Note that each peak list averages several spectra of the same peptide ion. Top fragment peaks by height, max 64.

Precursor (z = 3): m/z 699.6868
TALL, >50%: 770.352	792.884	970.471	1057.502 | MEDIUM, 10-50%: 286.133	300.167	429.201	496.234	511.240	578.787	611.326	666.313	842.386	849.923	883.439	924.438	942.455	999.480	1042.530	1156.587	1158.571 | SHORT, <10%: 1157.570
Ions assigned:
y6: 770.352
y7 +I: 883.439
y8 +S: 970.471
y9 +S: 1057.502
y10++ +V: 578.787
y15++: 792.884
y19++: 999.480
b3 +VN[Deamidated]A: 286.133
b9: 842.386
b5-NH3: 496.234
b7-H2O: 666.313
b10-NH3: 924.438
ID: VN[Deamidated]ANIGNSAVVSSIEEEVHK [45%] or VNAN[Deamidated]IGNSAVVSSIEEEVHK [35%] or VNANIGN[Deamidated]SAVVSSIEEEVHK [5%]

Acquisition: Source species: Zea mays. Peptide fragmentation: CID.